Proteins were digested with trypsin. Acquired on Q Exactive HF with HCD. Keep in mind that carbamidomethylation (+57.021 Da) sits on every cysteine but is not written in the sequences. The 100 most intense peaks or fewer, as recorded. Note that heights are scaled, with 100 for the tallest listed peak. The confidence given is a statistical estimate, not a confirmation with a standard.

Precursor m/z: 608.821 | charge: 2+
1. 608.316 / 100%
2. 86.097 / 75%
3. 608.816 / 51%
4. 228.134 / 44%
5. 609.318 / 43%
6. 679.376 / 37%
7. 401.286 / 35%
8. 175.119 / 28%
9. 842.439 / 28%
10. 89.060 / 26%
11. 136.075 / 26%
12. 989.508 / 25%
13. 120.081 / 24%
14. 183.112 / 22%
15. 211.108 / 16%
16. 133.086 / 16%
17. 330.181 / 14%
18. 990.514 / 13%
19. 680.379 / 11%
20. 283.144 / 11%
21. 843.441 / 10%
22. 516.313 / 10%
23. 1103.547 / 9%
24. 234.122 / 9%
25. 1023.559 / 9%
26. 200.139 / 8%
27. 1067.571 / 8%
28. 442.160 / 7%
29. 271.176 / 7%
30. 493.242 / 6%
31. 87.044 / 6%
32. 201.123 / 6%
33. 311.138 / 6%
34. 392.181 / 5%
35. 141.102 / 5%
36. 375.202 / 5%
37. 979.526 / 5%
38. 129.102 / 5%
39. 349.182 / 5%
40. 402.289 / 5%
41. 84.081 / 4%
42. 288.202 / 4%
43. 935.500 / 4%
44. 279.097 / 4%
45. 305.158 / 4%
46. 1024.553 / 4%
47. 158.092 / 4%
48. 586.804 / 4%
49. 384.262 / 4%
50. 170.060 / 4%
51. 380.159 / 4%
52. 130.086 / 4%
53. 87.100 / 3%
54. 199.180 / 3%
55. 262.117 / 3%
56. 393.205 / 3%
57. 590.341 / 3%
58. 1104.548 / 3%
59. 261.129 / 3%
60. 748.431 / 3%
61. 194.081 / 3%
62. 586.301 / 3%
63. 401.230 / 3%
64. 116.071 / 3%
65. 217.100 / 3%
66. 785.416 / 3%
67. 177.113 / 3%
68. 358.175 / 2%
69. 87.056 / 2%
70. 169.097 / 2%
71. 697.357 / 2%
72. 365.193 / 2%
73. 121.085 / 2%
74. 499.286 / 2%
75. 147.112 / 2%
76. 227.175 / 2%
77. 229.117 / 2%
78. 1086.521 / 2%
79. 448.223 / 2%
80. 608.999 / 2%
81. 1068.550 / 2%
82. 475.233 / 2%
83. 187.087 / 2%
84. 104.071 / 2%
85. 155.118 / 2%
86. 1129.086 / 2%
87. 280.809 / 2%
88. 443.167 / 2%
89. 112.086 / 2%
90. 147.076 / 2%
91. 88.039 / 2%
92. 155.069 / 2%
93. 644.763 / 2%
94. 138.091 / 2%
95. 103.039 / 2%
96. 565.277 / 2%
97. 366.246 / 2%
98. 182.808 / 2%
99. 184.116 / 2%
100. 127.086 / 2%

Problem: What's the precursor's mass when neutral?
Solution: (m/z − 1.00728) × 2 = 1215.627 Da.

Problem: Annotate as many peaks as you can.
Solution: 175.119 y1 +R, 288.202 y2 +L, 401.286 y3 +L, 516.313 y4 +D, 679.376 y5 +Y, 842.439 y6 +Y, 989.508 y7 +F, 1103.547 y8 +N, 228.134 b2 +LN, 375.202 b3 +F, 158.092 y1-NH3, 271.176 y2-NH3, 384.262 y3-NH3, 499.286 y4-NH3, 1086.521 y8-NH3, 211.108 b2-NH3, 358.175 b3-NH3, 200.139 a2, 608.816 precursor++, 199.180 int. LL-CO, 201.123 int. DL-CO, 227.175 int. LL, 229.117 int. DL, 234.122 int. NF-CO, 262.117 int. NF, 279.097 int. YD, 283.144 int. FY-CO, 311.138 int. FY, 392.181 int. YDL, 442.160 int. YYD, 86.097 immonium L/I, 87.056 immonium N, 88.039 immonium D, 112.086 immonium R-NH3, 120.081 immonium F, 136.075 immonium Y, 87.100 immonium L/I M+1, 121.085 immonium F M+1, 402.289 y3 M+1, 443.167 int. YYD M+1, 609.318 precursor++ M+1, 680.379 y5 M+1, 843.441 y6 M+1, 990.514 y7 M+1, 1104.548 y8 M+1

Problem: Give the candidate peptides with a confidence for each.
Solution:
1) LNFYYDLLR (prob. 0.99)

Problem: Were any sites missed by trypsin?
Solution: None were missed.

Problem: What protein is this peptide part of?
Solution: Merozoite surface protein 1 (gp195, Q9NHX1), residues 175 to 183; the same sequence is also encoded elsewhere (other genes: 22).

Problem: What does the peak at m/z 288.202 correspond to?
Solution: m/z 288.202 is due to y2, that is, the last 2 residues (LR), charge 1+.